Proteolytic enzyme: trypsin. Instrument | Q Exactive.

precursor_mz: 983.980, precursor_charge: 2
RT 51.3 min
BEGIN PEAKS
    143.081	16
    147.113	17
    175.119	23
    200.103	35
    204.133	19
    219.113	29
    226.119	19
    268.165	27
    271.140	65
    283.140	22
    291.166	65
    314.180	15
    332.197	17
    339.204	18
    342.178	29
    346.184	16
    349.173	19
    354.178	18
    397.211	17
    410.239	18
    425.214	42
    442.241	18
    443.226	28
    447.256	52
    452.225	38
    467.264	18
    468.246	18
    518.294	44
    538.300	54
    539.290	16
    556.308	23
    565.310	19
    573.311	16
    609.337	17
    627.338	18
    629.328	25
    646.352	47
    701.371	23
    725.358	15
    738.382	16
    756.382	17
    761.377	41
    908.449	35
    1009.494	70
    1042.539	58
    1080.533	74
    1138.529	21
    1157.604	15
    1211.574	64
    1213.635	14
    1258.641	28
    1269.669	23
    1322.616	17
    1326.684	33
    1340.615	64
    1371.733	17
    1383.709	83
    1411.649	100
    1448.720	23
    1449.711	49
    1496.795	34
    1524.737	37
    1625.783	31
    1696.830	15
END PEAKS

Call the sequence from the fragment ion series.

The precursor is at m/z 983.980, its charge is 2+, and its neutral mass is 1965.945 Da.

y ladder as read from the C-terminus, with water plus a proton (19.018) as the base:
y1 147.113: +128.095 = K
y2 204.133: +57.020 = G
y3 291.166: +87.033 = S
y? 447.256: +156.090 = possibly R, or G + V
y? 518.294: +71.038 = A
y? 646.352: +128.058 = Q
y? 761.377: +115.025 = D
y? 908.449: +147.072 = F
y? 1009.494: +101.045 = T
y? 1080.533: +71.039 = A
y? 1211.574: +131.041 = M
y? 1340.615: +129.041 = E
y? 1411.649: +71.034 = A
y? 1524.737: +113.088 = L/I
y? 1625.783: +101.046 = T
y? 1696.830: +71.047 = A
From the final y ion to the full peptide (MH+): 270.12 = residues not identified by this step

From the N-terminus, the b series, with one proton (1.007) as its origin:
b2 143.081: +142.074 = tentatively A + A
b3 271.140: +128.059 = Q
b4 342.178: +71.038 = A
b5 443.226: +101.048 = T
b6 556.308: +113.082 = L/I
b8 756.382: +200.074 = possibly A + E

From these steps alone: [142.074 Da]QATLAEMATFDQA[156.090 Da]SGK. L = Leu or Ile.

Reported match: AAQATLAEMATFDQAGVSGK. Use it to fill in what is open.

142.074: AA, 142.074 by calculation
156.090: GV, 156.090 by calculation
Calculated mass 1965.947 Da; observed 1965.945 Da.

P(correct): 99%
Identified fragments: b2 143.08; y1 147.11; int AQ 200.10; y2 204.13; b3 271.14; y3 291.17; a4 314.18; b4 342.18; b5-H2O 425.21; b5 443.23; y5 447.26; y6 518.29; b6-H2O 538.30; b6 556.31; b7-H2O 609.34; y7-NH3 629.33; y7 646.35; b8-H2O 738.38; b8 756.38; y8 761.38; y9 908.45; y10 1009.49; y11 1080.53; y12 1211.57; y13 1340.62; y14 1411.65; y15 1524.74; y16 1625.78; y17 1696.83